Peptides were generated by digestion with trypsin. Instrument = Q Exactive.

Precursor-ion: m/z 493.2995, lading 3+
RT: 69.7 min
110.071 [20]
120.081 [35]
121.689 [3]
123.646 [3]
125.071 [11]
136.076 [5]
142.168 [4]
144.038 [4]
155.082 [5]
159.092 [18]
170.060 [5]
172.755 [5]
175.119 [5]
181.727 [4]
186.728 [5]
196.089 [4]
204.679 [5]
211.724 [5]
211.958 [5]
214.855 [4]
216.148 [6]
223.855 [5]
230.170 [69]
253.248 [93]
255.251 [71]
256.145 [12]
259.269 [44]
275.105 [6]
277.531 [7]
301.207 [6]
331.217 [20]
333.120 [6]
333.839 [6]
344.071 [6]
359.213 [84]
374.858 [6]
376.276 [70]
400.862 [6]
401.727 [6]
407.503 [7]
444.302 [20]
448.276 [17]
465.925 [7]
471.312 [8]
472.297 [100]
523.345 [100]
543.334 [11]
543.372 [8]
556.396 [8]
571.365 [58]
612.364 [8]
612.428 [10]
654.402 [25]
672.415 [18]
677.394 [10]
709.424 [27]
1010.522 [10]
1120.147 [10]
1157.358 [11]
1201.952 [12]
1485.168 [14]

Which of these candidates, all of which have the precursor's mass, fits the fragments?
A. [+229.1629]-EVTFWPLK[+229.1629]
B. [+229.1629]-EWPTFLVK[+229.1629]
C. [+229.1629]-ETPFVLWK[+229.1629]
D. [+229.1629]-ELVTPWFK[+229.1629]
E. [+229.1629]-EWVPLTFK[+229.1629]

Chosen: D ([+229.1629]-ELVTPWFK[+229.1629]). The b and y ions that match come to 2 for A, 2 for B, 2 for C, 7 for D and 3 for E.

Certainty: near certain
Assigned peaks: imm F = 120.08; imm W = 159.09; intact tag = 230.17; a(1) = 331.22; b(1) = 359.21; y(1) = 376.28; a(2) = 444.30; b(2) = 472.30; y(2) = 523.35; a(3) = 543.37; b(3) = 571.37; b(4)-H2O = 654.40; b(4) = 672.42; y(3) = 709.42